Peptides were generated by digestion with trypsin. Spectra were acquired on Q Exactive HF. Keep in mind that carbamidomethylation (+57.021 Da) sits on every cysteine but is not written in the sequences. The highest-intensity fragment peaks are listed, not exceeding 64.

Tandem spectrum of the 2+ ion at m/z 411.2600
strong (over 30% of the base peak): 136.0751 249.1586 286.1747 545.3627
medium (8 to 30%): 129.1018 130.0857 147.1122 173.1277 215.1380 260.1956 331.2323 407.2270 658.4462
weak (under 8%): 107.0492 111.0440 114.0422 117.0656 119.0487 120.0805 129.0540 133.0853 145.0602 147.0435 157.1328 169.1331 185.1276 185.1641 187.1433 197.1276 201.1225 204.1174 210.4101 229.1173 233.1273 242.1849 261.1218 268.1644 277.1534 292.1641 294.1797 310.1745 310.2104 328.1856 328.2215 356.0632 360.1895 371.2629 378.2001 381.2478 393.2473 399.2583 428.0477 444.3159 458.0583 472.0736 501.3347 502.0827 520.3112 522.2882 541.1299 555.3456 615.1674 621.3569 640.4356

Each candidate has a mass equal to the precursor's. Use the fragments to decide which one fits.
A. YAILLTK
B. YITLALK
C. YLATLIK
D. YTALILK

Answer: B (YITLALK). Compare the matched b and y ions: 2 for A, 8 for B, 5 for C and 3 for D.

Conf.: 98%
Peaks accounted for: 136.0751 (immonium Y), 249.1586 (a2+), 545.3627 (y5+), 286.1747 (int. TLA), 147.1122 (y1+), 331.2323 (y3+), 658.4462 (y6+), 215.1380 (int. IT), 260.1956 (y2+), 129.1018 (y1-H2O+), 130.0857 (y1-NH3+), 444.3159 (y4+), 399.2583 (int. ITLA), 187.1433 (int. IT-CO), 277.1534 (b2+), 310.2104 (int. ITL-H2O), 242.1849 (y2-H2O+), 185.1276 (int. LA), 640.4356 (y6-H2O+), 197.1276 (int. IT-H2O), 157.1328 (int. LA-CO), 268.1644 (int. TLA-H2O), 360.1895 (b3-H2O+), 378.2001 (b3+), 328.2215 (int. ITL)